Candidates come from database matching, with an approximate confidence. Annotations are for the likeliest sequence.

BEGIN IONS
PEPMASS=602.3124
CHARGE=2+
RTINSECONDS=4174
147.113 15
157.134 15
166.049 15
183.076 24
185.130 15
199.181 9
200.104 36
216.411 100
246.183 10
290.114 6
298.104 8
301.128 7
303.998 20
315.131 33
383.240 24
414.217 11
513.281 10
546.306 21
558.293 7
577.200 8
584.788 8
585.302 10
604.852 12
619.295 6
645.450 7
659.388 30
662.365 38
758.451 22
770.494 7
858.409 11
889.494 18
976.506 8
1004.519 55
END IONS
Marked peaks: 147.113 y1; 246.183 y2; 383.240 y3; 546.306 y4; 659.388 y5; 758.451 y6; 889.494 y7; 1004.519 y8; 200.104 b2; 315.131 b3; 183.076 b2-17; 298.104 b3-17; 301.128 int YH; 414.217 int LYH; 513.281 int VLYH
Top candidate: AQDMVLYHVK (0.99)
Modifications: none | Elemental formula: C54H86N14O15S | Theoretical neutral mass: 1202.6118 Da | Error: -1.3 ppm | Cleavages seen: 8 of 9 | Species: Danio rerio | Order not fixed by the main ion series: A1-Q2

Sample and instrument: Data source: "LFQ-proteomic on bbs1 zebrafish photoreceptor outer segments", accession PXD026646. The sample was sourced from Danio rerio. The sample: material: photoreceptor outer segments (retina); genotype: wild type sibling; time: adult, 5 months; extract: sucrose gradient enriched outer segments. Proteolysis was carried out with trypsin. How were the spectra acquired? On Q Exactive HF, using HCD.